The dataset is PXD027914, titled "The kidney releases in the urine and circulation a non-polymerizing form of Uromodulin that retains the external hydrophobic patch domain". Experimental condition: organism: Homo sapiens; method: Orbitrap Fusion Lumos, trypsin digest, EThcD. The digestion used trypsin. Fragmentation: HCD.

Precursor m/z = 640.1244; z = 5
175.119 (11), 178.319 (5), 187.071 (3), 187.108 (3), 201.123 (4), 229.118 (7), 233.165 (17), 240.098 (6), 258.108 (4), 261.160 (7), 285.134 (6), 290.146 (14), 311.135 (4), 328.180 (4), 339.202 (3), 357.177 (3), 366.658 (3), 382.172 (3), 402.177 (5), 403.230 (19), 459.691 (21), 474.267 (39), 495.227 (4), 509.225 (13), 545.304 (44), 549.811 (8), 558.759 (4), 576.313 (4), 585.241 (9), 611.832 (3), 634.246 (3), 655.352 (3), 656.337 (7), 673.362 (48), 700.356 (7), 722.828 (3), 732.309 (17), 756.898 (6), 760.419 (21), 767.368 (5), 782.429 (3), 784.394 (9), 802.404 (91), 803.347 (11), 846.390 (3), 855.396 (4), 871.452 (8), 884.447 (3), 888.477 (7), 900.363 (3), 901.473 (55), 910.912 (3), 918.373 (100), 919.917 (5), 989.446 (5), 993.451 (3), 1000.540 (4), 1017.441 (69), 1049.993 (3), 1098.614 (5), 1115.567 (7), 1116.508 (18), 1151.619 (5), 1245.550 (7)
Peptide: LFEEEEVSHDKDLLLGDEPLQGAEDLKK (0.60)
Precursor neutral mass: 3195.586 Da
Fragment assignments:
ion	m/z
y7+	760.419
y8+	888.477
y10+	1098.614
y10++	549.811
y13++	700.356
y14++	756.898
b2+	261.160
b18++	1049.993
y8-NH3+	871.452
a2+	233.165